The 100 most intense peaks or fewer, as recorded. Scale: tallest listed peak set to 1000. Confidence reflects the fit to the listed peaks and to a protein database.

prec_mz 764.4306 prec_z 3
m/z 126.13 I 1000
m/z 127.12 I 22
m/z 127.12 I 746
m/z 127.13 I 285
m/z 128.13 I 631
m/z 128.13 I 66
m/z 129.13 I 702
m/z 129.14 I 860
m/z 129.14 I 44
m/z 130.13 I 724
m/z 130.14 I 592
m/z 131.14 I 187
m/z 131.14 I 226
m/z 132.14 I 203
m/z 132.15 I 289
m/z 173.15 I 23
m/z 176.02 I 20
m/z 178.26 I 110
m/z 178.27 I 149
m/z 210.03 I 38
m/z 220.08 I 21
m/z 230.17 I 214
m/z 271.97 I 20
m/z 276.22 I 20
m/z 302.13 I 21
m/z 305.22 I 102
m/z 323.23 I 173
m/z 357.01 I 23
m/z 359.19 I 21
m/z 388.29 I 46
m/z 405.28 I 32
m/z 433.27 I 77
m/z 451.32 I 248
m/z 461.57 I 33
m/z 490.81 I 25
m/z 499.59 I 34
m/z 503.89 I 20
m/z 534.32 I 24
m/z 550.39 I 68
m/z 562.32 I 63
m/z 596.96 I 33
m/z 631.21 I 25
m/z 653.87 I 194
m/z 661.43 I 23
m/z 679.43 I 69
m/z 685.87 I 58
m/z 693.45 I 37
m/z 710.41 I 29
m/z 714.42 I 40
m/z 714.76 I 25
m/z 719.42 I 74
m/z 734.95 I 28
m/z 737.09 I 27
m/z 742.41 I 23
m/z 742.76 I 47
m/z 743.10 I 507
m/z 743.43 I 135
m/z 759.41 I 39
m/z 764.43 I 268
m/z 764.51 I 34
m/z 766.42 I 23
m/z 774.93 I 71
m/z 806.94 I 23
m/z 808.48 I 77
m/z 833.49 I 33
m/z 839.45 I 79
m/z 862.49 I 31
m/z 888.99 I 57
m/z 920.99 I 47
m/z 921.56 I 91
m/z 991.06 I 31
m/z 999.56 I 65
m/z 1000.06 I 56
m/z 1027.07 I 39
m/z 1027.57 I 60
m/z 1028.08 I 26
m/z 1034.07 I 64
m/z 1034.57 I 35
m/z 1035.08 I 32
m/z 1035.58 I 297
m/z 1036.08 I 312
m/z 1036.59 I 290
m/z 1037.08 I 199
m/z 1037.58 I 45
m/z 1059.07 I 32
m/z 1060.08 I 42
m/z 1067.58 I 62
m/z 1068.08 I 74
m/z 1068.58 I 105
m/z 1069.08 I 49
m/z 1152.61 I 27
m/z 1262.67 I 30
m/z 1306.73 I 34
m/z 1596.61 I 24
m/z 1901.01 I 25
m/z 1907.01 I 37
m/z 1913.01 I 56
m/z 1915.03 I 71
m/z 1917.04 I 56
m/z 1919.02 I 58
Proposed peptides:
#1 [+304.2071]-QEM[+15.9949]NK[+304.2071]DLEEVK[+304.2071], probability 99%
PTMs: a TMTpro tag on the N-terminus, oxidation on M3, a TMTpro tag on K5 and a TMTpro tag on K11
Elemental formula: C80[13C]21H170N18[15N]6O32S
Calculated mass: 2290.2660 Da
Mass error: +1.7 ppm
Explained intensity: 67%
Bond coverage: 8 of 10
Species: Mus musculus
Observed mass: 2290.270 Da
Ions assigned: tag reporter 126.13; tag reporter 127.12; tag reporter 127.12; tag reporter 127.13; tag reporter 128.13; tag reporter 128.13; tag reporter 129.13; tag reporter 129.14; tag reporter 129.14; tag reporter 130.13; tag reporter 130.14; tag reporter 131.14; tag reporter 131.14; tag reporter 132.14; tag reporter 132.15; whole tag 305.22; a1 405.28; b1 433.27; y1 451.32; a2 534.32; y2 550.39; b2 562.32; y3-H2O 661.43; y3 679.43; b6^2+ 685.87; y7^2+ 734.95; b7^2+ 742.41; parent-CH4SO^3+ 743.10; parent-CH4SO^3+ 13C 743.43; parent^3+ 764.43; b8^2+ 806.94; y4 808.48; b10^2+ 920.99; y5 921.56; b6-CH4SO 1306.73

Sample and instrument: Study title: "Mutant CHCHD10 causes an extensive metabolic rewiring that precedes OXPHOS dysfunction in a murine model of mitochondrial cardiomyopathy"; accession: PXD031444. Sampled organism(s): Mus musculus. Sample details: material: heart. The digest was prepared with trypsin. Mass spectrometer Orbitrap Fusion Lumos, fragmentation HCD.